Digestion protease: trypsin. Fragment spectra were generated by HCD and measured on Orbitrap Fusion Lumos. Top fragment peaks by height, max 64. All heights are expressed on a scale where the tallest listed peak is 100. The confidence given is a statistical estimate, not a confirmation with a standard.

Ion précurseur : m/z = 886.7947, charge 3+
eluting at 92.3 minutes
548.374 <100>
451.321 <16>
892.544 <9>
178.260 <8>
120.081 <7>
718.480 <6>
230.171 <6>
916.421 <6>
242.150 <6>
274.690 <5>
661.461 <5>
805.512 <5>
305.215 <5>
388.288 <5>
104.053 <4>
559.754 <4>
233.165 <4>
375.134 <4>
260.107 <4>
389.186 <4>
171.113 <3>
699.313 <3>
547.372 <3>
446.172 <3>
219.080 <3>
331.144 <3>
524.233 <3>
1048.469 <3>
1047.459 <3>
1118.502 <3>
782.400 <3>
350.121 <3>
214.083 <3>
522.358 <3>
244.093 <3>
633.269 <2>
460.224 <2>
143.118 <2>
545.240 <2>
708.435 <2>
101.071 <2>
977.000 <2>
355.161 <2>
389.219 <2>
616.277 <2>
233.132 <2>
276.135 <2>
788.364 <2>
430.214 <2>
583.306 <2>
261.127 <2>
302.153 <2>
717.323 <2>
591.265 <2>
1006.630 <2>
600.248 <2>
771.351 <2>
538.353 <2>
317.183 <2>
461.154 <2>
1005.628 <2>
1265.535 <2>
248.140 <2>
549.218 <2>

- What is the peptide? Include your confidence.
  VAMQDATAQMAM[+15.9949]LQFISSGLPK[+304.2071]
Probability: 99%
Other candidates: none found

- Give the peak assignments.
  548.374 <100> y2
451.321 <16> y1
892.544 <9> y6
178.260 <8> n/a
120.081 <7> Imm-F
718.480 <6> y4
230.171 <6> n/a
916.421 <6> b9
242.150 <6> internal LQ
274.690 <5> y2^2
661.461 <5> y3
805.512 <5> y5
305.215 <5> cleaved tag
388.288 <5> n/a
104.053 <4> Imm-M
559.754 <4> n/a
233.165 <4> n/a
375.134 <4> internal MQD
260.107 <4> internal MQ
389.186 <4> internal M[+15.9949]LQ
171.113 <3> b2
699.313 <3> b7-H2O
547.372 <3> n/a
446.172 <3> internal AMQD
219.080 <3> internal AM[+15.9949]
331.144 <3> internal AMQ
524.233 <3> n/a
1048.469 <3> b10 13C
1047.459 <3> b10
1118.502 <3> b11
782.400 <3> n/a
350.121 <3> internal MAM[+15.9949]
214.083 <3> n/a
522.358 <3> n/a
244.093 <3> internal QD
633.269 <2> n/a
460.224 <2> internal AM[+15.9949]LQ
143.118 <2> a2
545.240 <2> b5
708.435 <2> n/a
101.071 <2> Imm-Q
977.000 <2> n/a
355.161 <2> n/a
389.219 <2> internal LQF
616.277 <2> b6
233.132 <2> internal M[+15.9949]L-CO
276.135 <2> internal QF
788.364 <2> b8
430.214 <2> b4
583.306 <2> n/a
261.127 <2> internal M[+15.9949]L
302.153 <2> b3
717.323 <2> b7
591.265 <2> n/a
1006.630 <2> y7 13C
600.248 <2> n/a
771.351 <2> n/a
538.353 <2> n/a
317.183 <2> n/a
461.154 <2> n/a
1005.628 <2> y7
1265.535 <2> b12
248.140 <2> internal QF-CO
549.218 <2> n/a